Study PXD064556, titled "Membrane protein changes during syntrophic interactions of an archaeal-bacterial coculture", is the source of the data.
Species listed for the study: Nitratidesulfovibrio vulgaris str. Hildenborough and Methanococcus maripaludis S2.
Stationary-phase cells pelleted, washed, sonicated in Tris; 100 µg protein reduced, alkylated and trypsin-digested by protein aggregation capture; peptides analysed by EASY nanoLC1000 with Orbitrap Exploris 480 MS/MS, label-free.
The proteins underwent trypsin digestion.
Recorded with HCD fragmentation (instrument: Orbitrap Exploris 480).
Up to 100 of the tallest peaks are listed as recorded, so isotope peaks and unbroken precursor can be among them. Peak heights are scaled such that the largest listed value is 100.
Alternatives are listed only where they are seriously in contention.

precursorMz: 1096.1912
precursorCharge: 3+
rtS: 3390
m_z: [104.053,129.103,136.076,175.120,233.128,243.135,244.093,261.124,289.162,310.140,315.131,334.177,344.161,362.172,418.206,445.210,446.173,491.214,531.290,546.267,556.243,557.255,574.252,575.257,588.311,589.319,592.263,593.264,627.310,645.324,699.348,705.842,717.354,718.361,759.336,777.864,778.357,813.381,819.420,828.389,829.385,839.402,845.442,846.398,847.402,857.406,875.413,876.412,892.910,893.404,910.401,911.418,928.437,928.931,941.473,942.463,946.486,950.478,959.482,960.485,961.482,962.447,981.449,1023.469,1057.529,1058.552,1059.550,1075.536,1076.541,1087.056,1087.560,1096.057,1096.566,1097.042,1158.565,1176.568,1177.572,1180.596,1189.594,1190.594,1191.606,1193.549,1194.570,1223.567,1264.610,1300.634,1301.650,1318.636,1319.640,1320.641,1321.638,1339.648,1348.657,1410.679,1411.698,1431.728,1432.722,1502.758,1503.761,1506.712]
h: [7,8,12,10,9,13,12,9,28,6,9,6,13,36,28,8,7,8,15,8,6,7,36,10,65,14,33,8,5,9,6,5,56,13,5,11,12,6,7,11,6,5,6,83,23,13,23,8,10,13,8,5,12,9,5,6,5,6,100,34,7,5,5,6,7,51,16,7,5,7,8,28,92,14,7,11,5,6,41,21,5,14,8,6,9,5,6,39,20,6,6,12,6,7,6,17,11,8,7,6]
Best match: ETPYTPSVSLTYAMNEALEMVLEEGLENR
Assignment confidence: 99%
Formula: C142H224N34O51S2
Matched intensity: 73%
Organism: Methanococcus maripaludis
Observed mass: 3285.552 Da
Marked peaks: 959.482 y8, 846.398 y7, 588.311 y5, 717.354 y6, 1058.552 y9, 1189.594 y10, 1318.636 y11, 574.252 b5-18, 362.172 int(TPY), 960.485 y8+i, 592.263 b5, 289.162 y2, 418.206 y3, 875.413 b8, 847.402 y7+i, 1190.594 y10+i, 1319.640 y11+i, 1431.728 y12, 1059.550 y9+i, 531.290 y4, 589.319 y5+i, 344.161 int(TPY-18), 718.361 y6+i, 243.135 int(LE), 857.406 b8-18, 1339.648 b12, 244.093 int(NE), 136.076 Imm-Y, 1432.722 y12+i, 828.389 y7-18, 575.257 b5-18+i, 175.120 y1, 233.128 int(PY-28), 645.324 int(PYTPSV), 315.131 int(NEA), 261.124 int(PY), 876.412 b8+i, 593.264 b5+i, 445.210 int(ALEM), 491.214 b4, 1502.758 y13, 961.482 y8+2i, 1075.536 b10, 1158.565 b11-18, 1503.761 y13+i, 104.053 Imm-M, 446.173 int(AMNE), 1057.529 b10-18, 1410.679 b13, 310.140 b3-18, 829.385 y7-18+i, 1321.638 b12-18, 699.348 y6-18, 1320.641 y11+2i, 942.463 y8-17, 941.473 y8-18, 1076.541 b10+i, 1191.606 y10+2i, 962.447 b9, 1300.634 y11-18